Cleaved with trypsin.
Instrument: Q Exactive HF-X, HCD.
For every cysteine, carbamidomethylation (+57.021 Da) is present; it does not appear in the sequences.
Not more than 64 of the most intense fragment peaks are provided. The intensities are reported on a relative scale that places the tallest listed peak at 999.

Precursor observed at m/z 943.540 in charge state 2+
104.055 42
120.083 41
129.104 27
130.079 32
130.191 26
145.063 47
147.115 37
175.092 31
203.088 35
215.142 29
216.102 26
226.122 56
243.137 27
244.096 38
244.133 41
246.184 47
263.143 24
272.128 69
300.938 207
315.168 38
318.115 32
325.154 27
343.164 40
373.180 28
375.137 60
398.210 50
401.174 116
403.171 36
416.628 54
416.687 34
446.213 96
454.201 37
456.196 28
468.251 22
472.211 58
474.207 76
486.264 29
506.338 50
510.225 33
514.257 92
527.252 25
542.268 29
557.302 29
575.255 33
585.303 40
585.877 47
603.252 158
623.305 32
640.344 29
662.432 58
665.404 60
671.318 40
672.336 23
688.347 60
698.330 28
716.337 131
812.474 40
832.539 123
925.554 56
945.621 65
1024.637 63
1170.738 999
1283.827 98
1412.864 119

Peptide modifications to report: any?
Modified: yes (deamidation on N3).

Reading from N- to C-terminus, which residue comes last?
K, that is, lysine.

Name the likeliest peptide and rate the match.
MAN[Deamidated]GVEIPQLGLGVFLVK (98%)

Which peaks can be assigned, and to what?
104.06 is immonium M, 120.08 is immonium F, 129.10 is y1-18, 147.12 is y1, 175.09 is a2, 203.09 is b2, 215.14 is int(EI-28), 226.12 is int(PQ), 243.14 is int(EI), 244.10 is int(AN[Deamidated]G), 246.18 is y2, 272.13 is int(N[Deamidated]GV), 318.12 is b3, 343.16 is int(AN[Deamidated]GV), 375.14 is b4, 401.17 is int(N[Deamidated]GVE), 446.21 is a5, 456.20 is b5-18, 468.25 is int(EIPQ), 474.21 is b5, 506.34 is y4, 575.26 is a6, 585.88 is y11^2, 603.25 is b6, 662.43 is y6, 698.33 is b7-18, 716.34 is b7, 832.54 is y8, 945.62 is y9, 1170.74 is y11, 1283.83 is y12, 1412.86 is y13

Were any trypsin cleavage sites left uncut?
No site was missed.

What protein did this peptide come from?
Aldo/keto reductase (RAK27_15560, A0AAW9K955, Carnobacterium maltaromaticum), residues 11 to 28.

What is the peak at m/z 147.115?
That peak, m/z 147.115, is y1: the last residue (K), charge 1+.

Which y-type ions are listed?
y1, y2, y4, y6, y8, y9, y11, y12 and y13.